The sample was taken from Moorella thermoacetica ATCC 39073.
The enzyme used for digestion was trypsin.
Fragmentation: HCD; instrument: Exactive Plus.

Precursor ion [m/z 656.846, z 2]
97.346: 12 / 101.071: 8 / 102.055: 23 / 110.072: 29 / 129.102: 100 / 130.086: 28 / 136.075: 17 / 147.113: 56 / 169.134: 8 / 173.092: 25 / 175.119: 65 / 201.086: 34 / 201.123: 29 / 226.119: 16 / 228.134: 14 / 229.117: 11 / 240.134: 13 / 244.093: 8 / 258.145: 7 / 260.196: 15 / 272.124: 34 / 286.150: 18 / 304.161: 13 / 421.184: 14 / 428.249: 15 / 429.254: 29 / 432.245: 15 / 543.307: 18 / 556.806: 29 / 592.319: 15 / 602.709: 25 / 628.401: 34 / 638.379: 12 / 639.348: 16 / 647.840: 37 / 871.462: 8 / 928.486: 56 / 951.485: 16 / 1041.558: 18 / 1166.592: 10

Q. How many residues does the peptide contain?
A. The peptide has 13 residues.

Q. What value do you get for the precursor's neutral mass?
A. 1311.677 Da, i.e. (m/z − 1.00728) × 2.

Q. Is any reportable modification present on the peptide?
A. No, there is none to report.

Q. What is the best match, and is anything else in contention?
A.
* EAALGGRPEVGEK - 99%

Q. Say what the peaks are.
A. a1 = 102.055, y1-H2O = 129.102, y1-NH3 = 130.086, y1 = 147.113, a2 = 173.092, b2 = 201.086, int(EV-CO) = 201.123, int(LGG) = 228.134, int(EV) = 229.117, y2-H2O = 258.145, b3 = 272.124, y4 = 432.245, y11^2+ = 556.806, y12^2+ = 592.319, parent-H2O^2+ = 647.840, y8 = 871.462, y9 = 928.486, y10 = 1041.558